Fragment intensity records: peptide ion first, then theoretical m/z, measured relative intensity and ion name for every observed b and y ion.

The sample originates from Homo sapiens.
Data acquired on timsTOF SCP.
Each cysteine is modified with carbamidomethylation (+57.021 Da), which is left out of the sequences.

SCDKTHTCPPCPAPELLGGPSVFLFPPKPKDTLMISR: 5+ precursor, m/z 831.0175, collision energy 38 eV
592.2396[209] <b5>
643.3685[913] <y11²⁺>
691.8948[999] <y12²⁺>
821.9711[761] <y14²⁺>
895.5053[752] <y15²⁺>
926.3948[457] <b16²⁺>
988.5555[361] <y17²⁺>
1011.4475[771] <b18²⁺>
1094.1034[942] <y20²⁺>
1150.6454[723] <y21²⁺>

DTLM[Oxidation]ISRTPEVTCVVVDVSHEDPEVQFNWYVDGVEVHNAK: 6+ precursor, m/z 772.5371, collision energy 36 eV
217.0819[252] <b2>
235.1295[81] <y4²⁺>
330.1660[442] <b3>
332.1928[238] <y3>
349.1850[141] <y6²⁺>
398.7192[196] <y7²⁺>
417.2129[151] <b7²⁺>
427.2299[270] <y8²⁺>
467.7368[196] <b8²⁺>
469.2518[274] <y4>
477.2014[466] <b4>
484.7434[329] <y9²⁺>
516.2631[200] <b9²⁺>
534.2776[385] <y10²⁺>
568.3202[454] <y5>
580.7844[339] <b10²⁺>
590.2854[77] <b5>
615.8093[57] <y11²⁺>
630.3187[285] <b11²⁺>
677.3174[131] <b6>
680.8425[170] <b12²⁺>
697.3628[999] <y6>
708.8489[133] <y12²⁺>
765.8704[111] <y13²⁺>
796.4312[147] <y7>
810.3920[20] <b14²⁺>
833.4186[161] <b7>
839.4046[260] <y14²⁺>
853.4526[353] <y8>
859.9262[174] <b15²⁺>
903.4339[200] <y15²⁺>
934.4662[214] <b8>
952.9681[129] <y16²⁺>
968.4796[450] <y9>
1016.5081[131] <b18²⁺>
1031.5190[188] <b9>
1066.0157[117] <y18²⁺>
1067.5480[240] <y10>
1123.5293[87] <y19²⁺>
1160.5616[202] <b10>
1188.0505[242] <y20²⁺>
1230.6113[61] <y11>
1256.5801[200] <y21²⁺>
1259.6300[115] <b11>
1300.0961[135] <y22²⁺>
1360.6777[123] <b12>
1416.6907[22] <y12>
1530.7335[24] <y13>
1677.8020[63] <y14>

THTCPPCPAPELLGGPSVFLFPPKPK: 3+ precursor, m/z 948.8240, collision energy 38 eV
500.1922[529] <b4>
566.3661[987] <y5>
628.8737[823] <y11²⁺>
657.3845[529] <y12²⁺>
737.8445[787] <b13²⁺>
854.3284[846] <b7>
912.0269[999] <y17²⁺>
1066.5188[694] <b20²⁺>
1173.1399[635] <y22²⁺>